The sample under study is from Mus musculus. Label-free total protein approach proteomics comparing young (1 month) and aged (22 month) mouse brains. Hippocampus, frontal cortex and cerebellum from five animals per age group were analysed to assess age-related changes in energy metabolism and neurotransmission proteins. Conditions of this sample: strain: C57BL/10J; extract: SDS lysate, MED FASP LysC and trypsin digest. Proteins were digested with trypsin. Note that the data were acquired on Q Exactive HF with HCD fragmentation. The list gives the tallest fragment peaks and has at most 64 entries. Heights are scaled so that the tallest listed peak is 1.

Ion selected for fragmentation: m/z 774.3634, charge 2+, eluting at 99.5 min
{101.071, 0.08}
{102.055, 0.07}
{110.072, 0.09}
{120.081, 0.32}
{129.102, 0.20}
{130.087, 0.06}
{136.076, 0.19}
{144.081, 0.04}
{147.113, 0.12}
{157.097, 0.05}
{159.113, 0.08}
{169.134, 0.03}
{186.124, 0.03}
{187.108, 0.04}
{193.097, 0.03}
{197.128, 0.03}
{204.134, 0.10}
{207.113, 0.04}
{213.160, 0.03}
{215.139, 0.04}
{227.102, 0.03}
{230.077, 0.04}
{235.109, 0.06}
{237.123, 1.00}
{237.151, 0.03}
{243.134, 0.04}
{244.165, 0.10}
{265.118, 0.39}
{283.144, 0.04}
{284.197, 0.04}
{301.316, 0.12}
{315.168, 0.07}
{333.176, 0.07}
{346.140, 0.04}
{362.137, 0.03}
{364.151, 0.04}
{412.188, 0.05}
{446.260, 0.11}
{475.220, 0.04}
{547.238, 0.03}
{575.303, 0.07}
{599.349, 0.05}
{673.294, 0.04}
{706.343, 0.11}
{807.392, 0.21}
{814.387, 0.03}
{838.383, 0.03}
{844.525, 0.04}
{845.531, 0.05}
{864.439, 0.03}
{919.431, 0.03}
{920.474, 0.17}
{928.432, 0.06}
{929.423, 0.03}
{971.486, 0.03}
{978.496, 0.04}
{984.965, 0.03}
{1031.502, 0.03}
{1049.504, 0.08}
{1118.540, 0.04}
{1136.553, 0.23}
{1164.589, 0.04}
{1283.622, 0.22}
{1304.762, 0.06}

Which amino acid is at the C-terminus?
Residue: lysine (K).

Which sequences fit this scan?
TYFSELTMELEGK
ID confidence: highly likely

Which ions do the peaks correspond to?
y1 (147.113) | y2 (204.134) | y3 (333.176) | y4 (446.260) | y5 (575.303) | y6 (706.343) | y7 (807.392) | y8 (920.474) | y10 (1136.553) | y11 (1283.622) | b2 (265.118) | b3 (412.188) | y1-H2O (129.102) | y1-NH3 (130.087) | y2-H2O (186.124) | y2-NH3 (187.108) | y3-H2O (315.168) | y9-H2O (1031.502) | y10-H2O (1118.540) | a2 (237.123) | internal-LT-H2O (197.128) | internal-FS-CO (207.113) | internal-LT (215.139) | internal-FS (235.109) | internal-EL (243.134) | internal-FSE-H2O (346.140) | internal-TME (362.137) | internal-FSE (364.151) | internal-ELTM (475.220) | imm. E (102.055) | imm. F (120.081) | imm. Y (136.076)

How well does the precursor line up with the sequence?
The m/z calculates to 774.3685, so the error is -6.6 ppm.

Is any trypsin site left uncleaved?
Count: 0.

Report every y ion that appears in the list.
y1, y2, y3, y4, y5, y6, y7, y8, y10 and y11.

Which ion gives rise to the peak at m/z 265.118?
mz=265.118; ion=b2; description=the first 2 residues (TY), charge 1+